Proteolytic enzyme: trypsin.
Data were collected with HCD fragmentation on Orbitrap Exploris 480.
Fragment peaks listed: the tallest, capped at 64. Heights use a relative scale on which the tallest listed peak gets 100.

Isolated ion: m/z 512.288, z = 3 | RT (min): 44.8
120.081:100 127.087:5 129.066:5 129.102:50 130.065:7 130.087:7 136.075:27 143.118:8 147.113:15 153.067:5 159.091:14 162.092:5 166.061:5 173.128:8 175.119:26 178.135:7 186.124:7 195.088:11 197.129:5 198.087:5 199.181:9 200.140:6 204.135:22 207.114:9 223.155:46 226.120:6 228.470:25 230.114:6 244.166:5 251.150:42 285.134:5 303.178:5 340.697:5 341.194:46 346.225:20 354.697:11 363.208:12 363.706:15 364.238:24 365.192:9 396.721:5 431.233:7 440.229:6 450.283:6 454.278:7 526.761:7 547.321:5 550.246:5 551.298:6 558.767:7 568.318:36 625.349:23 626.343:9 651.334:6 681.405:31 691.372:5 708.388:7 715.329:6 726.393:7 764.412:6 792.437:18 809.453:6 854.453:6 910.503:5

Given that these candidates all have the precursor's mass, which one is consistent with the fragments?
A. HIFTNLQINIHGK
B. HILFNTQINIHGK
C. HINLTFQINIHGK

HILFNTQINIHGK, option B. Matches among the b and y ions: 11 for A, 14 for B and 12 for C.

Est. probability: 99%
What each peak is:
ion	m/z
immonium F	120.081
y1-H2O	129.102
y3	341.194
a2	223.155
b2	251.150
y5	568.318
y6	681.405
b3	364.238
b5	625.349
y2	204.135
b3-H2O	346.225
y7-NH3	792.437
y1	147.113
b6^2	363.706
b6-H2O^2	354.697
int. HG	195.088
int. NIH	365.192
y4	454.278
y2-H2O	186.124
y1-NH3	130.087
b6	726.393
b6-H2O	708.388
y5-NH3	551.298
int. TQ	230.114
y7	809.453
b7	854.453
y8	910.503
y7-NH3^2	396.721